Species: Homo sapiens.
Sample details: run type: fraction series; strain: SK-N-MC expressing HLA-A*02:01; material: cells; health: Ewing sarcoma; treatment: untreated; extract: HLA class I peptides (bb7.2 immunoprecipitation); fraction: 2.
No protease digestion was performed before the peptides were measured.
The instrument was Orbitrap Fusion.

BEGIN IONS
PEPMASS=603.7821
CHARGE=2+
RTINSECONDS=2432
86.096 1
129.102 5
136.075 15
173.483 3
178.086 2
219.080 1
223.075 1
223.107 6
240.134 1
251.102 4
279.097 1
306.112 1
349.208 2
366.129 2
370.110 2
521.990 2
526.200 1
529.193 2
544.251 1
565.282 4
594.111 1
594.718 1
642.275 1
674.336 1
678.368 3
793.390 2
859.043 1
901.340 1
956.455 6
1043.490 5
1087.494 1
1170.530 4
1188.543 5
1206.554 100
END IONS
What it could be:
  YSYDISEKTT	confident, 99%
Modified residues: none; Chemical formula: C53H79N11O21; Monoisotopic mass: 1205.5452 Da; Precursor error: +3.7 ppm; Intensity explained: 82%; Bonds covered: 7 of 9; Protein match: Microtubule-associated protein 1B (MAP1B, P46821); Protein positions: 1955-1964; Order taken from the database: S6-E7, K8-T9
Ion assignments: 86.096 = imm. L/I, 136.075 = imm. Y, 223.107 = a2, 251.102 = b2, 349.208 = y3, 366.129 = SYD internal, 529.193 = b4, 544.251 = b9^2, 565.282 = y5, 642.275 = b5, 678.368 = y6, 793.390 = y7, 956.455 = y8, 1043.490 = y9, 1087.494 = b9, 1206.554 = parent